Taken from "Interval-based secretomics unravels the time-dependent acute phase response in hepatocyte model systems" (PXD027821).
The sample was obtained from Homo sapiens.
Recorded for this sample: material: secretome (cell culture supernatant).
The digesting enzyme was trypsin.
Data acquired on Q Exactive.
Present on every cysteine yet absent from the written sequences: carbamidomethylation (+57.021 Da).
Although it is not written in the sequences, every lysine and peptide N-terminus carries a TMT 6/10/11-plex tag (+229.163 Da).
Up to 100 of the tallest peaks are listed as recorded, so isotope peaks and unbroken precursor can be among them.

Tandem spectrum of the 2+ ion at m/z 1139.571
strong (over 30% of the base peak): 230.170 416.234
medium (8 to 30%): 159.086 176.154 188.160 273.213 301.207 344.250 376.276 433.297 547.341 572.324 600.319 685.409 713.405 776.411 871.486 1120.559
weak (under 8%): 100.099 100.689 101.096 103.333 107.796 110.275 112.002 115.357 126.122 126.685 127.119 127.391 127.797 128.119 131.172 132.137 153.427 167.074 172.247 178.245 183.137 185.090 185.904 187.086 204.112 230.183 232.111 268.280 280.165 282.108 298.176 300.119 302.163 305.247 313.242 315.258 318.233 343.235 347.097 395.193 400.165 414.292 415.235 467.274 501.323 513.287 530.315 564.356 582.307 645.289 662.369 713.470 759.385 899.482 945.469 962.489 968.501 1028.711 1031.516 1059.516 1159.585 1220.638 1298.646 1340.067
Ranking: {"ADPSLWCVSAWNDNGK": "99%"}
Monoisotopic mass: 2277.1254 Da; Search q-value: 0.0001; Taxon: Homo sapiens; Measured neutral mass: 2277.127 Da; Order not shown by the fragments: S9-A10
Fragment ions: b2 (416.234); cleaved tag (230.170); y3 (547.341); b1 (301.207); b5 (713.405); b4 (600.319); y2 (433.297); y1 (376.276); a5 (685.409); a1 (273.213); a4 (572.324); y5 (776.411); y8 (1120.559); a6 (871.486); tag reporter (127.119); b6 (899.482); y6 (962.489); tag reporter (126.122); b7 (1059.516); y4 (662.369); a7 (1031.516); internal PSL (298.176); internal PSL-H2O (280.165); b3 (513.287); y5-NH3 (759.385); y3-NH3 (530.315); b4-H2O (582.307); internal DPS-H2O (282.108); b10-H2O (1298.646); internal DPS (300.119); y6-NH3 (945.469)